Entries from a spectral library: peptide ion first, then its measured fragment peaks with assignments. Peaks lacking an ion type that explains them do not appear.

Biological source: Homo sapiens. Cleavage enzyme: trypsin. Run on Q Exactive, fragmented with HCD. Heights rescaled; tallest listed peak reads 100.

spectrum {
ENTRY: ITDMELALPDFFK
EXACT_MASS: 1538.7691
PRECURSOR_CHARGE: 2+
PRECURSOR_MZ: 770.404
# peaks
(120.082 33) immonium F, (129.104 29) y1-H2O+, (147.112 18) y1+, (187.146 32) a2+, (197.131 12) b2-H2O+
(213.089 11) int PD, (215.142 23) b2+, (261.094 11) int ME, (294.187 10) y2+, (312.157 22) b3-H2O+
(330.172 33) b3+, (360.159 17) int PDF, (374.176 10) int MEL, (441.256 18) y3+, (477.168 15) int TDME
(590.255 11) b5+, (653.339 100) y5+, (748.411 9) y6-H2O+, (766.423 35) y6+, (837.460 45) y7+
(950.542 37) y8+, (1079.599 22) y9+, (1210.616 9) y10+, (1325.677 15) y11+
}
Match probability: 99%

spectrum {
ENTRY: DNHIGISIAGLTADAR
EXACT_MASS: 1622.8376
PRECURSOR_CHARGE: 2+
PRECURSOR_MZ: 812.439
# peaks
(175.121 16) y1+, (246.158 42) y2+, (349.130 19) b3-H2O+, (350.120 11) b3-NH3+, (367.140 90) b3+
(480.224 25) b4+, (537.251 18) b5+, (650.334 12) b6+, (697.889 10) y14++, (703.383 16) y7+
(737.363 10) b7+, (774.419 17) y8+, (803.437 14) parent-H2O++, (803.924 15) parent-NH3++, (974.535 43) y10+
(1087.633 15) y11+, (1144.650 100) y12+, (1257.724 28) y13+
}
Match probability: 99%